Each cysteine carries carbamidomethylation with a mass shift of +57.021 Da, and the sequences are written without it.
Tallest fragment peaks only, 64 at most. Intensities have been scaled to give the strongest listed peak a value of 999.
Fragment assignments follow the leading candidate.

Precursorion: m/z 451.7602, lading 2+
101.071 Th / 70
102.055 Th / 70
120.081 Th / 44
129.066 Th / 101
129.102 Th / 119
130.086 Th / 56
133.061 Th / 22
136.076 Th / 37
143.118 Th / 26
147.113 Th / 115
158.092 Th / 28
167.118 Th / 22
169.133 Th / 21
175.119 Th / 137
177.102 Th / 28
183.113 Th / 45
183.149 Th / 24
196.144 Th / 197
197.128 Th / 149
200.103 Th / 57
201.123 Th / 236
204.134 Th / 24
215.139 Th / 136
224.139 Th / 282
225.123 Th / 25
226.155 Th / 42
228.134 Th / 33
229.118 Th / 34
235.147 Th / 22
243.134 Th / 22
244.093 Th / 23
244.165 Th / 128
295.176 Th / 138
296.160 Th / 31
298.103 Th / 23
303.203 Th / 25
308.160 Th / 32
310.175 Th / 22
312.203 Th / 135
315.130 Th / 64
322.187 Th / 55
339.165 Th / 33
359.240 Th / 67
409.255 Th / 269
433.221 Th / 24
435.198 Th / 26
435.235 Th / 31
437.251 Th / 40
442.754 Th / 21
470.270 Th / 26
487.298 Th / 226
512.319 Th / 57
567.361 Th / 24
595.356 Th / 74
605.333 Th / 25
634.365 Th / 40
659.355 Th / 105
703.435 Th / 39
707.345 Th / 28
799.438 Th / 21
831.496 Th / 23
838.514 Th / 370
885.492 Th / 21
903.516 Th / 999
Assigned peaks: 129.102 y1-H2O, 130.086 y1-NH3, 147.113 y1, 226.155 y2-H2O, 244.165 y2, 442.754 parent-H2O^2, 512.319 b4, 595.356 b5-CH4SO, 605.333 y5, 659.355 b5
Suggested sequence: (+42.01)-RVTIM(+15.99)PK
ID confidence: 35%
Close rivals: nothing close

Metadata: Organism(s): Nicotiana benthamiana. Sample conditions: material: leaf nuclear fractions and isolated Cajal bodies; extract: fluorescence-activated sorted nuclei and particles, crosslink reversed; method: label-free, Orbitrap Exploris 480, top20 HCD; pooled peak list. The protein sample was treated with trypsin for digestion. Multiply charged fragments may be listed at their singly charged m/z, since the data were charge-deconvoluted.